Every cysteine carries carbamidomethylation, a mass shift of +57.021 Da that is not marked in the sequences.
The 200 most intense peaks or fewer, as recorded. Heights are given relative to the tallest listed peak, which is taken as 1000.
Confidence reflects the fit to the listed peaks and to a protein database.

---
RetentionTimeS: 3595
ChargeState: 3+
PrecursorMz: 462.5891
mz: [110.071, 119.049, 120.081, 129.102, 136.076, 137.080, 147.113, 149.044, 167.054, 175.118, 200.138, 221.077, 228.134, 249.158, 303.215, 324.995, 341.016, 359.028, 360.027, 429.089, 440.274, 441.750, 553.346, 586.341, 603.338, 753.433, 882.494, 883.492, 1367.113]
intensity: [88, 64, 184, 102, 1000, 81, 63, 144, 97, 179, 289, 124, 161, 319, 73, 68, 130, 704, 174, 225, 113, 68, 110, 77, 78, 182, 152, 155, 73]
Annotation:
m/z 175.118: y1
m/z 303.215: y2
m/z 440.274: y3
m/z 553.346: y4
m/z 753.433: y6
m/z 882.494: y7
m/z 441.750: y7^2+
m/z 603.338: y10-NH3^2+
m/z 249.158: a2
m/z 200.138: internal LN-CO
m/z 228.134: internal LN
m/z 110.071: immonium H
m/z 136.076: immonium Y
m/z 137.080: immonium Y M+1
m/z 883.492: y7 M+1
ID: YLNLEAELHKR
Confidence in the match: almost certain
PTMs: none | Monoisotopic mass: 1384.7463 Da | Backbone bonds with an ion: 6 of 10 | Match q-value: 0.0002 | Organism: Streptococcus pneumoniae | Order not shown by the fragments: Y1-L4, A6-E7

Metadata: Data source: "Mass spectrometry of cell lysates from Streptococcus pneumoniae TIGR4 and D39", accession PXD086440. The study's record names Streptococcus pneumoniae TIGR4 and Streptococcus pneumoniae D39. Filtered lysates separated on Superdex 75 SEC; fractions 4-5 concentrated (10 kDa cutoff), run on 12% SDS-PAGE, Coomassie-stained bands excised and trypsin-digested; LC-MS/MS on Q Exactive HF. Recorded for this sample: strain: TIGR4; genotype: wild type; material: cell lysate; extract: size-exclusion fractions 4-5, >10 kDa, SDS-PAGE band. Cleavage enzyme: trypsin. Instrument | Q Exactive HF.